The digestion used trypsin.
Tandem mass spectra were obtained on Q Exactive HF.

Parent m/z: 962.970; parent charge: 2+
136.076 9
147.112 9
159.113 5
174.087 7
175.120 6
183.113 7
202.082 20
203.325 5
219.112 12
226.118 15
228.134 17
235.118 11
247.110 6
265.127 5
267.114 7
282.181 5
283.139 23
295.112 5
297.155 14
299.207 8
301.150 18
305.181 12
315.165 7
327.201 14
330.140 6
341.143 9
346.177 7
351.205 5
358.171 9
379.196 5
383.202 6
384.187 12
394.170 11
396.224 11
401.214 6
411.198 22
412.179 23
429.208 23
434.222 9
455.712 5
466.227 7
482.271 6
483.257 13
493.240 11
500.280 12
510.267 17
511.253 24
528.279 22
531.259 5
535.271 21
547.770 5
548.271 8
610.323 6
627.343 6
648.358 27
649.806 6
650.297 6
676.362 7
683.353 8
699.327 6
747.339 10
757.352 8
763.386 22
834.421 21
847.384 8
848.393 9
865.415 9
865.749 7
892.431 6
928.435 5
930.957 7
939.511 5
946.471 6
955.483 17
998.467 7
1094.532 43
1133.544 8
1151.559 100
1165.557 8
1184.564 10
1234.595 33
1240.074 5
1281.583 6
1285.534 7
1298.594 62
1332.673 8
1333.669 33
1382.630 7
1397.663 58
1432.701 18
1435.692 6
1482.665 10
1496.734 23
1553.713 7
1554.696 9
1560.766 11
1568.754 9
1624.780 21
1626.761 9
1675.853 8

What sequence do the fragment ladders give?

The uncharged mass of the precursor at m/z 962.970 (2+) is 1923.925 Da.

From the C-terminus, the y series, with water plus one proton (19.018) as its origin:
y1 147.112: +128.094 = K
y3 305.181: +158.069 = a gap (could be A + S, or G + T, in either order)
y4 434.222: +129.041 = E
y5 535.271: +101.049 = T
y6 648.358: +113.087 = L/I
y7 763.386: +115.028 = D
y8 834.421: +71.035 = A
y10 1094.532: +260.111 = a gap (could be L/I + M(+15.99), or P + Y, in either order)
y11 1151.559: +57.027 = G
y12 1298.594: +147.035 = M(+15.99)
y13 1397.663: +99.069 = V
y14 1496.734: +99.071 = V
y? 1624.780: +128.046 = a gap (could be Q, or A + G, in either order)
Last y -> MH+ (whole peptide): 300.15 = an unread stretch

Beginning at a proton (1.007), read the b ions from the N-terminus:
b2 202.082: +201.075 = a gap (could be N + S, in either order)
b3 301.150: +99.068 = V
b4 358.171: +57.021 = G
b5 429.208: +71.037 = A
b6 528.279: +99.071 = V
b7 627.343: +99.064 = V

That gives (201.075 Da)VGAVVM(ox)G(260.111 Da)ADLTE(158.069 Da)K; these steps do not settle the rest. Leu and Ile weigh the same, so both are written L.

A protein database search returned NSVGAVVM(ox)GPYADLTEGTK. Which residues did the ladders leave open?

201.075 Da is NS, whose residues add up to 201.075.
260.111 Da is PY, whose residues add up to 260.116.
158.069 Da is GT, whose residues add up to 158.069.
The whole peptide comes to 1923.925 Da, against 1923.925 measured.

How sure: 99%
Peak labels:
147.112  y1
305.181  y3
434.222  y4
535.271  y5
648.358  y6
763.386  y7
834.421  y8
1094.532  y10
547.770  y10++
1151.559  y11
1298.594  y12
649.806  y12++
1397.663  y13
699.327  y13++
1496.734  y14
1624.780  y16
202.082  b2
301.150  b3
358.171  b4
429.208  b5
528.279  b6
627.343  b7
1133.544  y11-H2O
1234.595  y12-CH4SO
1281.583  y12-NH3
1333.669  y13-CH4SO
283.139  b3-H2O
341.143  b4-NH3
411.198  b5-H2O
412.179  b5-NH3
510.267  b6-H2O
511.253  b6-NH3
610.323  b7-NH3
757.352  b8-NH3
174.087  a2
401.214  a5
500.280  a6
228.134  int. VGA
247.110  int. VM(ox)
315.165  int. SVGA
327.201  int. VGAV
346.177  int. VVM(ox)
136.076  Imm-Y